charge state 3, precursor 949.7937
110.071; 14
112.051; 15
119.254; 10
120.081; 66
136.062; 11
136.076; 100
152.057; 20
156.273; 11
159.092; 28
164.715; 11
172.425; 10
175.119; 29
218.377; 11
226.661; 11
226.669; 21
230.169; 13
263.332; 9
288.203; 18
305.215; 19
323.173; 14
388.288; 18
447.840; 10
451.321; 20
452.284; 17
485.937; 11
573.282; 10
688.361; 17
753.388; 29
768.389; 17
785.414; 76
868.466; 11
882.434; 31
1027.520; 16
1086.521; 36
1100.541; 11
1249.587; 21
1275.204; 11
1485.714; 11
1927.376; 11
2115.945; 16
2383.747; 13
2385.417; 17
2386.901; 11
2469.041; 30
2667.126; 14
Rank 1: [TMTpro]-FWDEFGYLSANWNQPPSSELR
Certainty: 0.99
Monoisotopic mass: 2846.3625 Da
Precursor mass error: -1.1 ppm
Share of listed intensity explained: 59%
Backbone bonds with an ion: 11 of 20
Source protein: ATPase MORC2 (MORC2, Q9Y6X9)
Position in protein: 464-484
Species: Homo sapiens
Neutral mass: 2846.359 Da
Order not shown by the fragments: W2-D3, F5-G6, S9-W12, N13-Q14, P16-E19
Annotated peaks:
120.081 → Imm-F
136.076 → Imm-Y
159.092 → Imm-W
175.119 → y1
288.203 → y2
305.215 → tag ion
323.173 → int QPP
452.284 → b1
688.361 → y6
753.388 → b3
768.389 → y7-17
785.414 → y7
882.434 → b4
1027.520 → y9
1086.521 → b6
1249.587 → b7
1485.714 → y13

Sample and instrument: Biological source: Homo sapiens. The sample: strain: LNCaP; material: nuclear lysate. enzyme=trypsin. Acquisition: HCD on Orbitrap Exploris 480.